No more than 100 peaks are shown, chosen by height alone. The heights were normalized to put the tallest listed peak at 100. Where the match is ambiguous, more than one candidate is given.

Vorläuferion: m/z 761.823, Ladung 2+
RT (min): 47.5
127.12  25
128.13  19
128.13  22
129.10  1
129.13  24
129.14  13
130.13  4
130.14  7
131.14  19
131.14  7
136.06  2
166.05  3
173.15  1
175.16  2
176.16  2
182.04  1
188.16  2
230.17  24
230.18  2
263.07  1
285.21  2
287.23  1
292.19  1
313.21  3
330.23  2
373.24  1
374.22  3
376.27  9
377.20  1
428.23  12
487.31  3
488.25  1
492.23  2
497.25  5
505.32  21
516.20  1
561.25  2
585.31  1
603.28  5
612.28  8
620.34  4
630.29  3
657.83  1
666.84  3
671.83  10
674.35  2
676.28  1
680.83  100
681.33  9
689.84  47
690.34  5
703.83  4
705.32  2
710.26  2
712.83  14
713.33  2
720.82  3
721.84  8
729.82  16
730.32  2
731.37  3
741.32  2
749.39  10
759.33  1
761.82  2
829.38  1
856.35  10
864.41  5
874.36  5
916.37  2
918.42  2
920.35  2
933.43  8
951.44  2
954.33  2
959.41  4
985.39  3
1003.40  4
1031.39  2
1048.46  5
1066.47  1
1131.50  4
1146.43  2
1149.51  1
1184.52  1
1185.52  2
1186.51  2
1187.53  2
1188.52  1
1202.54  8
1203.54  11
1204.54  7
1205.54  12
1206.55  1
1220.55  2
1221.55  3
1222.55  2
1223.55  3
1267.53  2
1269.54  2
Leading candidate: [+229.1629]-M[+15.9949]DS[+79.9663]DEDEK[+229.1629]
P(correct): 99%
Formula: C52[13C]8H98N11[15N]2O28PS | Explained intensity: 46% | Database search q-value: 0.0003 | Source protein: Protein IWS1 homolog (IWS1, Q96ST2) | Precursor neutral mass: 1521.631 Da | Stretches of unproven order: none
Peaks accounted for: y1 (376.27) | y2 (505.32) | y3 (620.34) | y4 (749.39) | y5 (864.41) | y7 (1146.43) | b1 (377.20) | b2 (492.23) | y2-H2O (487.31) | y4-H2O (731.37) | y6-H3PO4 (933.43) | y7-H3PO4 (1048.46) | b2-CH4SO (428.23) | b3-H3PO4 (561.25) | b4-H3PO4 (676.28) | b4-CH4SO (710.26) | b6-H3PO4 (920.35) | b6-CH4SO (954.33) | prec-H3PO4^2 (712.83) | prec-CH4SO^2 (729.82) | prec^2 (761.82) | intact tag (230.17) | tag reporter (127.12) | tag reporter (128.13) | tag reporter (128.13) | tag reporter (129.13) | tag reporter (129.14) | tag reporter (130.13) | tag reporter (130.14) | tag reporter (131.14) | tag reporter (131.14) | prec-H3PO4^2 isotope (713.33) | prec-CH4SO^2 isotope (730.32)

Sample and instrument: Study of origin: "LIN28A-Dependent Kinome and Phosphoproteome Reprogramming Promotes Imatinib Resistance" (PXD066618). Biological source: Homo sapiens. Conditions of this sample: material: cells; medium: IMDM with GlutaMAX and 10% fetal bovine serum; extract: pSer/pThr phosphopeptides (Ti4+-IMAC). Digest: trypsin. Fragmentation by HCD; spectra measured on Q Exactive Plus.